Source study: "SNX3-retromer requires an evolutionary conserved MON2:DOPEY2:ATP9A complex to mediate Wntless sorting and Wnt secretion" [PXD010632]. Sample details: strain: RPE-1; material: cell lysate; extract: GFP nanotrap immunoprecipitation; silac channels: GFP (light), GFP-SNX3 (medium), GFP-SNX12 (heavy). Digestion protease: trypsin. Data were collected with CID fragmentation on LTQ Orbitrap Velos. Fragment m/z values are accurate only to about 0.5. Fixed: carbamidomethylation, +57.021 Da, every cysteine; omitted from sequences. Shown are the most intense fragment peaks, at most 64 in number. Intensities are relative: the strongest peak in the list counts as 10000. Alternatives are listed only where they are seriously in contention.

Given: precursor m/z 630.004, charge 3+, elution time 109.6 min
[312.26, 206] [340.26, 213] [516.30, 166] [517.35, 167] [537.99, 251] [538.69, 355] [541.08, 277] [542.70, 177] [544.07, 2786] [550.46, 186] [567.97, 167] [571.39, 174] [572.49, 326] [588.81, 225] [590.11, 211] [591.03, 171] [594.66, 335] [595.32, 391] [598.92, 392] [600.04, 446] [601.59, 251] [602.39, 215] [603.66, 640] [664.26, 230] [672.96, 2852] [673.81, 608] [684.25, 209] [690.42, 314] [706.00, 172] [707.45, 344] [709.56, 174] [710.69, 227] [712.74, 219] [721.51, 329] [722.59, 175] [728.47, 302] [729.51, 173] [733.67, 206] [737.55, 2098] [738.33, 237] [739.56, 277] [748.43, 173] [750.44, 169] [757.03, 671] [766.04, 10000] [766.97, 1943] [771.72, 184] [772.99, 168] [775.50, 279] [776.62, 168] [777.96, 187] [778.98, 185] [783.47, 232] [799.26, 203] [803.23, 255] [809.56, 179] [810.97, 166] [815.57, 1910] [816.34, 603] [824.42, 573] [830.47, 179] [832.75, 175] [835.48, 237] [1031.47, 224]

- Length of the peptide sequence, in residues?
  It has 17 residues.

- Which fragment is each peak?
  690.42 [y6], 803.23 [y7], 1031.47 [y9], 737.55 [y13++], 766.04 [y14++], 815.57 [y15++], 544.07 [b5], 799.26 [b15++], 672.96 [y12++ or b6]

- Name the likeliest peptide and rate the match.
  EEVGEEAIVELVENGK[Label:13C(6)15N(2)]K[Label:13C(6)15N(2)], probability 99%

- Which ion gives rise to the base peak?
  m/z 766.04 is due to y14++, that is, the last 14 residues (GEEAIVELVENGKK), charge 2+.

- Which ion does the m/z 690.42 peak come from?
  That peak, m/z 690.42, is y6: the last 6 residues (VENGKK), charge 1+.

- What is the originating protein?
  Myosin-9 (MYH9, P35579), residues 48 to 64.